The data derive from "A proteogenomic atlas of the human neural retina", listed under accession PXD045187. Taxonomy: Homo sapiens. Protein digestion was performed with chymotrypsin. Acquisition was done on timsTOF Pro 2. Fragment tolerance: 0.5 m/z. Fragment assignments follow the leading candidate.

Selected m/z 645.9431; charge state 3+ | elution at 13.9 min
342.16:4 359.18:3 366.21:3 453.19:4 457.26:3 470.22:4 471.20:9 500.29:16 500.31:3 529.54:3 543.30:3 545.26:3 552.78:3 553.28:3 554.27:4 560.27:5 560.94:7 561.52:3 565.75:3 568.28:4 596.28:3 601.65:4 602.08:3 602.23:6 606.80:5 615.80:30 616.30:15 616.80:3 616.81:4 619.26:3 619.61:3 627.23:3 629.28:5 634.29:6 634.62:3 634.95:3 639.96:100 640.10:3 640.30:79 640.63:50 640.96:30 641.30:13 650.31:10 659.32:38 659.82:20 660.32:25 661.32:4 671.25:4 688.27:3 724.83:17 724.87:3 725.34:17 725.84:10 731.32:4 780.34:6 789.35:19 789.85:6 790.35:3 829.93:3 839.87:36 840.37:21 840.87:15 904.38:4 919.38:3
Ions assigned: 500.29 y4 | 789.35 y6 +EC(cam) | 615.80 y10++ | 659.32 y11++ +S | 724.83 y12++ +M | 839.87 y14++ +TE | 359.18 b3 +QET | 619.26 b5 +EM | 650.31 y11-H2O++ | 471.20 b4-NH3 | 639.96 precursor-H2O+++
Putative IDs:
1) QETEMSPSKEEC(cam)PRPM (confident)
Mods: carbamidomethylation on C12
Formula: C77H126N22O30S3
Calculated mass: 1934.8172 Da
Bond coverage: 7 of 15
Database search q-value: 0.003
From protein: Microtubule-associated protein 1B (MAP1B, P46821)
Protein positions: 1602-1617
Cleavage: one end was not made by the enzyme
Order not fixed by the main ion series: Q1-E2, P7-E10, E11-C12, P13-M16